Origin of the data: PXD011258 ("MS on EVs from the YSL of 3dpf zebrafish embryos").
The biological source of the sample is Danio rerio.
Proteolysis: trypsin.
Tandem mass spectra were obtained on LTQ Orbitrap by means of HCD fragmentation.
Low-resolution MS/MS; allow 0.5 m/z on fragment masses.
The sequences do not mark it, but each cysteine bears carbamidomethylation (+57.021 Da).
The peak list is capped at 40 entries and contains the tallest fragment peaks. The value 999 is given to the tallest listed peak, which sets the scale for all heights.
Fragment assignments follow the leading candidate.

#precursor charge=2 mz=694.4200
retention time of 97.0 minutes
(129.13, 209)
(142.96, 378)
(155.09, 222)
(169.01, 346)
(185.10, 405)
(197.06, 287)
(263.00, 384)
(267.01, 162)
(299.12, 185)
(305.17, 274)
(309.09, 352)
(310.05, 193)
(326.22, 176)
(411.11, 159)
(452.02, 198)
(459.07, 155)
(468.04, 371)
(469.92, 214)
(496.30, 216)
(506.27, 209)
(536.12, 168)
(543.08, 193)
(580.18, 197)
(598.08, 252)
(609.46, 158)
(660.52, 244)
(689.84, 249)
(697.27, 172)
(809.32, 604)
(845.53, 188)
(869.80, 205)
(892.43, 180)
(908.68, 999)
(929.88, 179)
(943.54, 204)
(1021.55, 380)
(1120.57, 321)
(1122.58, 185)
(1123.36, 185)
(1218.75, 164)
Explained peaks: 496.30 (y(4)); 809.32 (y(7) +SLL); 908.68 (y(8) +V); 1021.55 (y(9) +L); 1120.57 (y(10) +V); 892.43 (b(9)); 129.13 (y(1)-H2O); 142.96 (a(2)); 609.46 (y(5) or y(11)^2)
Proposed peptides:
* GIPVLVSLLDHPK (confident, 98%)
Molecular formula: C65H110N16O17
Monoisotopic mass: 1386.8235 Da
Cleavages seen: 5 of 12
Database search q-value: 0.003
Source protein: ARVCF delta catenin family member b isoform X1 (arvcfb, A0A8M3B2J5)
Protein's organism: Danio rerio
Observed mass: 1386.825 Da